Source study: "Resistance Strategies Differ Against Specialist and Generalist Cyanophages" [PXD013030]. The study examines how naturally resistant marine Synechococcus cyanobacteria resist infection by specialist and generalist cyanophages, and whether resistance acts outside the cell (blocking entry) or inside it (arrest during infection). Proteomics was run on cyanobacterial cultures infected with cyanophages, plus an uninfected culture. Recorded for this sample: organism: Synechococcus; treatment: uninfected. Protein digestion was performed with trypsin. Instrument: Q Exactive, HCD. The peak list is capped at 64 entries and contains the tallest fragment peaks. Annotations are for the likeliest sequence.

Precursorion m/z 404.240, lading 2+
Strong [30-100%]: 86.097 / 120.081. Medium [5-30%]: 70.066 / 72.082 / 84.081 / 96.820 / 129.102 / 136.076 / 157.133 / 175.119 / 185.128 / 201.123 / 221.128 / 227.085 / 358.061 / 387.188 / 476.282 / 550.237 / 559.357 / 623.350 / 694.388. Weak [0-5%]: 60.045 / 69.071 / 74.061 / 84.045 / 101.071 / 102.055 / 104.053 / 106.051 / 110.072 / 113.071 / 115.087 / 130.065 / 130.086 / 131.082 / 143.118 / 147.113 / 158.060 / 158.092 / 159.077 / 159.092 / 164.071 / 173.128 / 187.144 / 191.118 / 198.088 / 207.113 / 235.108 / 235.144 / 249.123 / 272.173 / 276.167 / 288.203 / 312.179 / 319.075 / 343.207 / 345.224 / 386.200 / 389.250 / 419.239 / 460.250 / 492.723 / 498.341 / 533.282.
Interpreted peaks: y1 175.119, y2 276.167, y3 389.250, y4 476.282, y5 623.350, y5^2 312.179, y6 694.388, b2 185.128, y1-17 158.092, a2 157.133, int(SL-28) 173.128, int(SL) 201.123, int(FS-28) 207.113, int(FS) 235.108, Imm-S 60.045, Imm-T 74.061, Imm-L/I 86.097, Imm-F 120.081
Assignment: IAFSLTR
Confidence: confident
Modified residues: none | Elemental formula: C37H62N10O10 | Explained intensity: 56% | Cleavages seen: 6 of 6 | Neutral mass: 806.465 Da